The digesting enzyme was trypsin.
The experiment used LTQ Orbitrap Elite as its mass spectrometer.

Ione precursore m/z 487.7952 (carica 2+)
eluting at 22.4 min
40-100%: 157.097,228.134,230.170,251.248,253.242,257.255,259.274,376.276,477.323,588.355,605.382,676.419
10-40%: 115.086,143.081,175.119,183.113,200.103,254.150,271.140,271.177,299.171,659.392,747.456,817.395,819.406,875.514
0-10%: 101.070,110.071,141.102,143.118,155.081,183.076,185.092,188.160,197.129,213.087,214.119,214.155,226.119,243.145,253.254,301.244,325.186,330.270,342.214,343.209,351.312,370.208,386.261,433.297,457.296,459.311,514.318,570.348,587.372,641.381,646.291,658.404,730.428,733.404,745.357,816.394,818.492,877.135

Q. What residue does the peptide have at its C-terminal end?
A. Lysine (K)

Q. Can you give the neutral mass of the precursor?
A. 973.576 Da, i.e. (m/z − 1.00728) × 2.

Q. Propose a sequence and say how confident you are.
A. VGAAAQTK(tmt)
Reliability: 99%

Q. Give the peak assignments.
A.
y1+ 376.28
y2+ 477.32
y3+ 605.38
y4+ 676.42
y5+ 747.46
y6+ 818.49
y7+ 875.51
b2+ 157.10
b3+ 228.13
b4+ 299.17
b5+ 370.21
y2-H2O+ 459.31
y3-H2O+ 587.37
y3-NH3+ 588.36
y4-H2O+ 658.40
y4-NH3+ 659.39
y5-NH3+ 730.43
a4+ 271.18
a5+ 342.21
internal AA-CO 115.09
internal AA 143.08
internal AQ 200.10
internal AAA 214.12
internal AAQ 271.14
imm Q 101.07
cleaved tag 230.17

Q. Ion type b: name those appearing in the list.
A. b2, b3, b4 and b5.

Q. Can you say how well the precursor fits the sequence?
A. A theoretical m/z of 487.7952 puts the error at -0.1 ppm.